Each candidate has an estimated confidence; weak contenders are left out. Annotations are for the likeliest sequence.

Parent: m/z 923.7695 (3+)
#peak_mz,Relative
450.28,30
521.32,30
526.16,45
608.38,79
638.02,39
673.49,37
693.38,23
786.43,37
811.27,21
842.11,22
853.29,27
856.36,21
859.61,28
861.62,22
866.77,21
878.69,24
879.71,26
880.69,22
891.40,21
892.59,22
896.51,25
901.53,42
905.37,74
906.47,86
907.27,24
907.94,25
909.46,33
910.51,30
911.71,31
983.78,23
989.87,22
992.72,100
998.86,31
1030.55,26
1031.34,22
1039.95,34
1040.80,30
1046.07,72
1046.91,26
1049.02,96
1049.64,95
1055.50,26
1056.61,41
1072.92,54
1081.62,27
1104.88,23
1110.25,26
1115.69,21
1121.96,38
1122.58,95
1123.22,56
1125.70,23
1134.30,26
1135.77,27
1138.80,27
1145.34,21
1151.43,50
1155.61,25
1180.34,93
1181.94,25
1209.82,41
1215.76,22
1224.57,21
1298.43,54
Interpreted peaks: y3 +QFR 450.28; y4 +A 521.32; y5 +S 608.38; y9 1056.61; y10 +V 1155.61; y15²⁺ 842.11; y16²⁺ +V 891.40; y18²⁺ +DS 992.72; y19²⁺ +L 1049.02; y20²⁺ +F 1122.58; y21²⁺ +D 1180.34; b5 526.16; b6 +F 673.49; b7 +L 786.43; b8 +D 901.53; b19²⁺ 1046.07; b20²⁺ +A 1081.62; b23²⁺ +SAQ 1224.57; b24²⁺ +F 1298.43; y22²⁺ or b23-H2O²⁺ 1215.76
Assignment: [-17.0265]-QEVADFLDSVDEALVVEM[+15.9949]TASAQFR (prob. 0.99)
Modifications: cyclisation to pyroglutamate on the N-terminus and oxidation on M18; Molecular formula: C120H185N29O44S; Precursor mass error: +0.6 ppm; Backbone bonds with an ion: 15 of 24; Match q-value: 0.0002; Measured neutral mass: 2768.287 Da; Order not shown by the fragments: Q1-A4, D11-V15, E17-T19

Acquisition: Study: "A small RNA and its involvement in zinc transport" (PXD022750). The sample was obtained from Haloferax volcanii. Experimental condition: strain: H66; genotype: wild type; material: cells; extract: cytosolic fraction; medium: Hv-Ca medium with uracil; time: exponential phase (OD650 0.6-0.74). Enzyme used for proteolysis: trypsin. Run on LTQ Orbitrap Velos, fragmented with CID. Low-resolution MS/MS; allow 0.5 m/z on fragment masses.